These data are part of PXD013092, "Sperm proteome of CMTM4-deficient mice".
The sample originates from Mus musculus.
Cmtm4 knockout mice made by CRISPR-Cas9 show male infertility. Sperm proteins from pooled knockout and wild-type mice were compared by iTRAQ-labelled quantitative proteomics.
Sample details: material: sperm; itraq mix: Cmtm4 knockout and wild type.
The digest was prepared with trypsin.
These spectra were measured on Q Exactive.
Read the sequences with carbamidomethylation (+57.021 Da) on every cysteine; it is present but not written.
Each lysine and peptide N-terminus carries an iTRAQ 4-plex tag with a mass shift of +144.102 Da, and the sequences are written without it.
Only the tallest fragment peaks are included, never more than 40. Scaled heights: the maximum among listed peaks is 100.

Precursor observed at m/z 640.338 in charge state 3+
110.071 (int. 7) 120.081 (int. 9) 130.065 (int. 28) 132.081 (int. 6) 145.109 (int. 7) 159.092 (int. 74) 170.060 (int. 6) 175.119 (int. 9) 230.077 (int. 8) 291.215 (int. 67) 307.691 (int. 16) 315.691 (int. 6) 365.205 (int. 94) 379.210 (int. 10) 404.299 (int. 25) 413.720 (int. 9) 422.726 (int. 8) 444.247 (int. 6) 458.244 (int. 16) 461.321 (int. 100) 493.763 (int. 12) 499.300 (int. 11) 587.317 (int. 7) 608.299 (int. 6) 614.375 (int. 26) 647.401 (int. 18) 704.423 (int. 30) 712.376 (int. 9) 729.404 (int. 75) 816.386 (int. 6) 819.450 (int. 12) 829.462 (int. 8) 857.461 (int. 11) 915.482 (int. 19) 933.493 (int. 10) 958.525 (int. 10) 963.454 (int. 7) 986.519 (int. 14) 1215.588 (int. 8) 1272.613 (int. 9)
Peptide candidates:
  RVVDDWANDGWGLK - 0.99
Formula: C81[13C]6H131N23[15N]2O24
Explained intensity: 82%
Bond coverage: 10 of 13
From protein: Calnexin (Canx, P35564)
Organism: Mus musculus
Observed mass: 1917.992 Da
Order not fixed by the main ion series: R1-D4
Matched peaks:
cleaved tag 145.11
imm. W 159.09
int(ND) 230.08
y1 291.22
b4^2 307.69
y4-NH3^2 315.69
b5^2 365.21
y2 404.30
b6^2 458.24
y3 461.32
b7^2 493.76
b9^2 608.30
b4 614.38
y4 647.40
y5 704.42
b5-NH3 712.38
b5 729.40
y6 819.45
b6 915.48
y7 933.49
a7 958.53
b7 986.52
b9 1215.59
b10 1272.61